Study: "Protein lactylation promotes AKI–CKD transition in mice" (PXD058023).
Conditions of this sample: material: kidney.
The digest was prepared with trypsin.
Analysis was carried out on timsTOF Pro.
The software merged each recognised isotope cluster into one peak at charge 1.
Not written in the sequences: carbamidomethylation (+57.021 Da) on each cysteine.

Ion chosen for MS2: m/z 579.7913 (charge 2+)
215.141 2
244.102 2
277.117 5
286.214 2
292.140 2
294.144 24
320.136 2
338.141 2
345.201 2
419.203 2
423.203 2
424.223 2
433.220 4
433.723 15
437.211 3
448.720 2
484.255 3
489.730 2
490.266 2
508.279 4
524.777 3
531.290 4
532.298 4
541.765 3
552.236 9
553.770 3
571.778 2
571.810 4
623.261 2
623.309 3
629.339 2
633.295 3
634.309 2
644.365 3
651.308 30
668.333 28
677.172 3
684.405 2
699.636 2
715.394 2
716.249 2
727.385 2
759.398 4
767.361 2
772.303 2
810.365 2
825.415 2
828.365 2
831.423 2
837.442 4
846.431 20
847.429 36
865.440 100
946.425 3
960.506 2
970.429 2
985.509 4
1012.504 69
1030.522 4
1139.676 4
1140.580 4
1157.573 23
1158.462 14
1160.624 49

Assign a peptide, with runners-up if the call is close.
EAHVDVK(hib)FQ
Chance of being right: 0.90

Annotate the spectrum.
{"294.144": "y2", "508.279": "y3", "338.141": "b3", "437.211": "b4", "552.236": "b5", "651.308": "b6", "865.440": "b7", "433.220": "b7++", "1012.504": "b8", "277.117": "y2-NH3", "490.266": "y3-H2O", "320.136": "b3-H2O", "419.203": "b4-H2O", "633.295": "b6-H2O", "847.429": "b7-H2O", "424.223": "b7-H2O++", "623.309": "a6", "837.442": "a7"}

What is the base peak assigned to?
mz=865.440; ion=b7; description=the first 7 residues (EAHVDVK), charge 1+